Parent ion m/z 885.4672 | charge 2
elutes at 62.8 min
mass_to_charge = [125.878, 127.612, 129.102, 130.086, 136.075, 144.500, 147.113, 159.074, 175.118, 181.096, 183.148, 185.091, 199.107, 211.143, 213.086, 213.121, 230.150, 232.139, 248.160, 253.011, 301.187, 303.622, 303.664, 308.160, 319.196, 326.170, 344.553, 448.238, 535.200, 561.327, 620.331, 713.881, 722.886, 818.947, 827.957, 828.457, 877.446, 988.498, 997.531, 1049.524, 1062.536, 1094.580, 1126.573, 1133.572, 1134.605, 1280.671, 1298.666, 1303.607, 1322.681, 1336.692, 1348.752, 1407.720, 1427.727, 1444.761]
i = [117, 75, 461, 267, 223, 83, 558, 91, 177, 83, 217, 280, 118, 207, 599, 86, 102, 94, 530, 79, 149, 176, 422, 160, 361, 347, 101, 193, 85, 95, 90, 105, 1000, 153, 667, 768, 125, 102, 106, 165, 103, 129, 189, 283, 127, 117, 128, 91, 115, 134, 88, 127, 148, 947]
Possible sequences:
1) DPLPTIASREEIEATK - high
Formula: C76H128N20O28; Explained intensity: 73%; Cleavages seen: 10 of 15; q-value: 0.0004; Source protein: Large ribosomal subunit protein mL37 (MRPL37, Q9BZE1); Organism: Homo sapiens; Order not fixed by the main ion series: P4-I6, S8-E11
Ion assignments: 129.102 -> y1-18; 130.086 -> y1-17; 147.113 -> y1; 159.074 -> AS internal; 181.096 -> PT-18 internal; 183.148 -> PL-28 internal; 185.091 -> a2; 199.107 -> PT internal; 211.143 -> PL internal; 213.086 -> b2; 230.150 -> y2-18; 248.160 -> y2; 301.187 -> y3-18; 308.160 -> b3-18; 319.196 -> y3; 326.170 -> b3; 448.238 -> y4; 561.327 -> y5; 713.881 -> y13-18^2; 722.886 -> y13^2; 818.947 -> y15-18^2; 827.957 -> y15^2; 828.457 -> y15^2 M+1; 1062.536 -> y9; 1133.572 -> y10; 1322.681 -> b12; 1427.727 -> y13-17; 1444.761 -> y13

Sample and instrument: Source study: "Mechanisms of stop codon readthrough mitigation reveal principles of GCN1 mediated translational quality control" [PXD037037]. Organisms in this study: Caenorhabditis elegans and Homo sapiens. Proteins were subjected to digestion with trypsin. Peptides were fragmented with HCD and the spectra were recorded on Q Exactive HF.